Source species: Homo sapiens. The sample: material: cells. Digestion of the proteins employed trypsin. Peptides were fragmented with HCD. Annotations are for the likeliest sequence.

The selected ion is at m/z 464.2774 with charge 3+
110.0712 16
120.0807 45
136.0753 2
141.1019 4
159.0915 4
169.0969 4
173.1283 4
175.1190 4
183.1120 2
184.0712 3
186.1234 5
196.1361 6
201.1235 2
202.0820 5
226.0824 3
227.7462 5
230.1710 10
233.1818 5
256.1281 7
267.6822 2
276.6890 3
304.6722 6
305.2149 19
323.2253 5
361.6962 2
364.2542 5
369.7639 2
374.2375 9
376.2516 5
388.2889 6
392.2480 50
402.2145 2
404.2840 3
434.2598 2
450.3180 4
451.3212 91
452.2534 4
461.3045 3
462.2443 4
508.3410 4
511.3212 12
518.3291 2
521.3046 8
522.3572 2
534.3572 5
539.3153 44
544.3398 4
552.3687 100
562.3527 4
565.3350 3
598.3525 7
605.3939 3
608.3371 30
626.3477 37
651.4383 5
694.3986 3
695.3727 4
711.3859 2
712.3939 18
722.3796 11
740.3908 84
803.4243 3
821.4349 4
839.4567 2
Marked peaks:
| m/z | ion |
|---|---|
| 120.0807 | Imm-F |
| 173.1283 | VT-CO internal |
| 183.1120 | VT-H2O internal |
| 184.0712 | SN-H2O internal |
| 201.1235 | VT internal |
| 202.0820 | SN internal |
| 267.6822 | y2-H2O 2+ |
| 276.6890 | y2 2+ |
| 305.2149 | whole tag |
| 364.2542 | a1 |
| 374.2375 | y4-H2O 2+ |
| 392.2480 | b1 |
| 451.3212 | y1 |
| 511.3212 | a2 |
| 521.3046 | b2-H2O |
| 534.3572 | y2-H2O |
| 539.3153 | b2 |
| 552.3687 | y2 |
| 598.3525 | a3 |
| 608.3371 | b3-H2O |
| 626.3477 | b3 |
| 651.4383 | y3 |
| 712.3939 | a4 |
| 722.3796 | b4-H2O |
| 740.3908 | b4 |
| 839.4567 | b5 |
Likeliest peptide: [+304.2071]-SFSNVTK[+304.2071]
Confidence: 99%
Lower-ranked matches: n/a
Modifications: a TMTpro tag on the N-terminus and a TMTpro tag on K7 | Molecular formula: C50[13C]14H105N11[15N]4O18 | Error: -0.7 ppm | Cleavages seen: 6 of 6 | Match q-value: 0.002 | Protein: Activating signal cointegrator 1 complex subunit 3 (ASCC3, Q8N3C0)